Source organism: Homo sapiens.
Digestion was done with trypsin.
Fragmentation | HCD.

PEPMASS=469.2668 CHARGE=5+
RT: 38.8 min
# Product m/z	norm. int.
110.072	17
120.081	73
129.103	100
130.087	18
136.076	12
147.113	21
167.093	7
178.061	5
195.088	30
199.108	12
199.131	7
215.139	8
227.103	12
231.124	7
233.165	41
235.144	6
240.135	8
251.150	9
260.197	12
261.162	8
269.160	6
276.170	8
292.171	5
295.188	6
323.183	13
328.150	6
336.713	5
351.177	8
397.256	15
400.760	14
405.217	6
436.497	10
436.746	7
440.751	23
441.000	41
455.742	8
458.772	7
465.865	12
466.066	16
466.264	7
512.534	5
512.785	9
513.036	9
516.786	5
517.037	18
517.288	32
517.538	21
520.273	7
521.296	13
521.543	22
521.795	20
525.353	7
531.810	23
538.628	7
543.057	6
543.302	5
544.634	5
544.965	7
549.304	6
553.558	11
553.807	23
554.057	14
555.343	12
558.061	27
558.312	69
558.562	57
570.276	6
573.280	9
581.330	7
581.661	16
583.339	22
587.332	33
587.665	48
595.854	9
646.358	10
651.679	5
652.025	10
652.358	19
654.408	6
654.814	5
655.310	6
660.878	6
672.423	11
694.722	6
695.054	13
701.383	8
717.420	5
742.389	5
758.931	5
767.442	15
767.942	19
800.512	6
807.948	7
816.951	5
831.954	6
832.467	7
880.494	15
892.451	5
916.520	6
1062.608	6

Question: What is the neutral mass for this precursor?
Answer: From (m/z − 1.00728) × 5 we get 2341.298 Da.

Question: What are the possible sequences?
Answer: LFKGHPETLEKFDKFKHLK
Match probability: 99%

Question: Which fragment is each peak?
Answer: 147.113 = y1; 260.197 = y2; 397.256 = y3; 199.131 = y3²⁺; 525.353 = y4; 672.423 = y5; 336.713 = y5²⁺; 800.512 = y6; 400.760 = y6²⁺; 1062.608 = y8; 531.810 = y8²⁺; 595.854 = y9²⁺; 767.442 = y12²⁺; 831.954 = y13²⁺; 880.494 = y14²⁺; 587.332 = y14³⁺; 652.025 = y16³⁺; 694.722 = y17³⁺; 261.162 = b2; 583.339 = b5; 292.171 = b5²⁺; 405.217 = b7²⁺; 455.742 = b8²⁺; 695.054 = b17³⁺; 129.103 = y1-H2O; 130.087 = y1-NH3; 758.931 = y12-NH3²⁺; 233.165 = a2; 555.343 = a5; 465.865 = precursor-NH3⁵⁺; 323.183 = KGH internal; 328.150 = PET internal; 570.276 = PETLE internal; 110.072 = imm(H); 120.081 = imm(F); 466.066 = precursor-NH3⁵⁺ isotope; 466.264 = precursor-NH3⁵⁺ 2nd isotope; 587.665 = y14³⁺ isotope; 652.358 = y16³⁺ isotope; 767.942 = y12²⁺ isotope

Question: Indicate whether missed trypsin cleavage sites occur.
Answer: No cut occurred after K3, K11, K14 and K16, so the count is 4.